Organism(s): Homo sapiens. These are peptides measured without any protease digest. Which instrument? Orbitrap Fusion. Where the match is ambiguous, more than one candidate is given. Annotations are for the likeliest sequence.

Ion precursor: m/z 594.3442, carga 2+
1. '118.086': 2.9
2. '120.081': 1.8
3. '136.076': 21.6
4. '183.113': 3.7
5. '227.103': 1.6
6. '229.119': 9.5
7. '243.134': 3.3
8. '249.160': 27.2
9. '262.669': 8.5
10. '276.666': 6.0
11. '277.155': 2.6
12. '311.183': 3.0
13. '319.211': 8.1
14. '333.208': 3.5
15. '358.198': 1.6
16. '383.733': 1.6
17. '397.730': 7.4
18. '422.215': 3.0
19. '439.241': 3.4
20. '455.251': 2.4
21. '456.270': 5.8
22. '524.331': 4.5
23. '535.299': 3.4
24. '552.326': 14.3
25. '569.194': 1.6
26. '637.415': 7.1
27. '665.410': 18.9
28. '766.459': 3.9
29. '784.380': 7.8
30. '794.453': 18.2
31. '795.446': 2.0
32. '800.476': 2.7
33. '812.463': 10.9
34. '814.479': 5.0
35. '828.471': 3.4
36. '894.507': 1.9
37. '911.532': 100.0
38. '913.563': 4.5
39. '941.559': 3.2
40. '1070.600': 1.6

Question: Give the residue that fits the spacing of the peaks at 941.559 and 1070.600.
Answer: Observed difference: 129.041. Matching residue: glutamate (E). Residue mass: 129.043.

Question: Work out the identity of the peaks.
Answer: y1 +V = 118.09 | y7 = 814.48 | y8 +P = 911.53 | y8 2+ = 456.27 | b2 +YI = 277.16 | b6 2+ = 358.20 | b7 +I = 828.47 | b8 +I = 941.56 | b9 +E = 1070.60 | y2-H2O = 229.12 | y8-NH3 = 894.51 | a2 = 249.16 | a7 = 800.48 | a8 = 913.56 | internal IE = 243.13 | internal PGR = 311.18 | internal PGRQ = 439.24 | internal PGRQI = 552.33 | internal PGRQII = 665.41 | imm Y = 136.08

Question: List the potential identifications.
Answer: YIPGRQIIEV (99%)

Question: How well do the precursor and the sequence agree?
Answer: We calculate m/z 594.3428, so the error is +2.4 ppm.

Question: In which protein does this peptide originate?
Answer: TRPM8 channel-associated factor 1 (TCAF1, Q9Y4C2), residues 550 to 559.

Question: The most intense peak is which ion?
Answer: m/z 911.532 is due to y8, that is, the last 8 residues (PGRQIIEV), charge 1+.